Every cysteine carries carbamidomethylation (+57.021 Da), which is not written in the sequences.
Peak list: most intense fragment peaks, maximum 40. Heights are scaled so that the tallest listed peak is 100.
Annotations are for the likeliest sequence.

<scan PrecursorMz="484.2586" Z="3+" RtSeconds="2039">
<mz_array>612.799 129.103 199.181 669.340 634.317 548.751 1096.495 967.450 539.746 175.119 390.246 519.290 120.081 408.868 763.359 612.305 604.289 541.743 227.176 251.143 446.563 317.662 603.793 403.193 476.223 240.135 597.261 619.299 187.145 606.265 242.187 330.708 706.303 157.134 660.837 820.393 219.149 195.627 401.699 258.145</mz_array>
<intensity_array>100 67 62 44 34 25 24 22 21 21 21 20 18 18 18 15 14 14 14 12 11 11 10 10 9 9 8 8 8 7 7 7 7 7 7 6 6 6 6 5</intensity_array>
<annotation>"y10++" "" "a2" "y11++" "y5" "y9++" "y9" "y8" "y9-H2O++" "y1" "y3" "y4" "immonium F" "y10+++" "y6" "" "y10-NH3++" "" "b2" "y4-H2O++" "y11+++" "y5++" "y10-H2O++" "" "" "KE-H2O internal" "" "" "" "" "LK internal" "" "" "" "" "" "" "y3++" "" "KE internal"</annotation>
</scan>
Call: LLKEGFEN(+0.98)ESKR (99%)
Molecular formula: C63H103N17O22 | Calculated mass: 1449.7464 Da | Cleavages seen: 9 of 11 | Protein: Guanylate-binding protein 2 (GBP2, P32456) | Location: 558-569 | Measured neutral mass: 1449.754 Da

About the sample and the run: The sample material stems from Homo sapiens. Proteins were proteolysed with trypsin. Fragmentation type: HCD.